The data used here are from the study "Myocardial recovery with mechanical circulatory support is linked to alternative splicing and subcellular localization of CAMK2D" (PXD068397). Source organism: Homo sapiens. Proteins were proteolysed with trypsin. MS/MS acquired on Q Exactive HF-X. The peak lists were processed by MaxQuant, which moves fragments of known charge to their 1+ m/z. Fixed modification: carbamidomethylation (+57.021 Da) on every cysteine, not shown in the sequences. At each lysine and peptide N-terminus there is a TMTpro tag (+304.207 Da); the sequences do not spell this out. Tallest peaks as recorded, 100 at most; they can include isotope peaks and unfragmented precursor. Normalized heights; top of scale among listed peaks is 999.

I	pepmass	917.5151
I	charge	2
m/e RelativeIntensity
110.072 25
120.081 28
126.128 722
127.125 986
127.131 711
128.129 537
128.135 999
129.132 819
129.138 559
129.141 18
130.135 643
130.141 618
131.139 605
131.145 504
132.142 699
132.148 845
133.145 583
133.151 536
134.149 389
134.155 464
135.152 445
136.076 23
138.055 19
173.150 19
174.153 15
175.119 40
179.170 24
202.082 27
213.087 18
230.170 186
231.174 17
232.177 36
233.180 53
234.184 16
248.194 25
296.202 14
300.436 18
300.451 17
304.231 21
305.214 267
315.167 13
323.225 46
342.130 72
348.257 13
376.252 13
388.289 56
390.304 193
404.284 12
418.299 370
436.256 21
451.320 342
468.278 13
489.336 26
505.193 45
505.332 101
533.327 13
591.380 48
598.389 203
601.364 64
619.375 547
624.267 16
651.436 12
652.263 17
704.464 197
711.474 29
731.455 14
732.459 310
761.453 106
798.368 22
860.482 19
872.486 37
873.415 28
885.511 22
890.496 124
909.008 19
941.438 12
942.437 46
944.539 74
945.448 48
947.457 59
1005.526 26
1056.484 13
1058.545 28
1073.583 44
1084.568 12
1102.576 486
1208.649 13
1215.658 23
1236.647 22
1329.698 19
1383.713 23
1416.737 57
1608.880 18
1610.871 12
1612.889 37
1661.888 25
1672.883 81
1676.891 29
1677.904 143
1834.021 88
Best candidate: ISNIPDEYFK
Assignment confidence: 99%
PTMs: only the fixed ones
Molecular formula: C73[13C]14H134N14[15N]4O24
Theoretical neutral mass: 1833.0169 Da
Precursor mass error: -0.7 ppm
Share of listed intensity explained: 91%
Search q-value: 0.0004
Protein: Lumican (LUM, P51884)
Precursor neutral mass: 1833.016 Da
Matched peaks: 120.081 -> imm. F | 126.128 -> reporter ion | 127.125 -> reporter ion | 127.131 -> reporter ion | 128.129 -> reporter ion | 128.135 -> reporter ion | 129.132 -> reporter ion | 129.138 -> reporter ion | 129.141 -> reporter ion | 130.135 -> reporter ion | 130.141 -> reporter ion | 131.139 -> reporter ion | 131.145 -> reporter ion | 132.142 -> reporter ion | 132.148 -> reporter ion | 133.145 -> reporter ion | 133.151 -> reporter ion | 134.149 -> reporter ion | 134.155 -> reporter ion | 135.152 -> reporter ion | 136.076 -> imm. Y | 202.082 -> internal SN | 213.087 -> internal PD | 305.214 -> cleaved tag | 315.167 -> internal SNI | 342.130 -> internal PDE | 390.304 -> a1 | 418.299 -> b1 | 451.320 -> y1 | 505.193 -> internal PDEY | 505.332 -> b2 | 591.380 -> a3 | 598.389 -> y2 | 601.364 -> b3-H2O | 619.375 -> b3 | 652.263 -> internal PDEYF | 704.464 -> a4 | 732.459 -> b4 | 761.453 -> y3 | 872.486 -> y4-H2O | 890.496 -> y4 | 909.008 -> precursor-NH3++ | 944.539 -> b6 | 1005.526 -> y5 | 1073.583 -> b7 | 1084.568 -> y6-H2O | 1102.576 -> y6 | 1208.649 -> a8 | 1215.658 -> y7 | 1236.647 -> b8 | 1329.698 -> y8 | 1383.713 -> b9 | 1416.737 -> y9 | 1834.021 -> precursor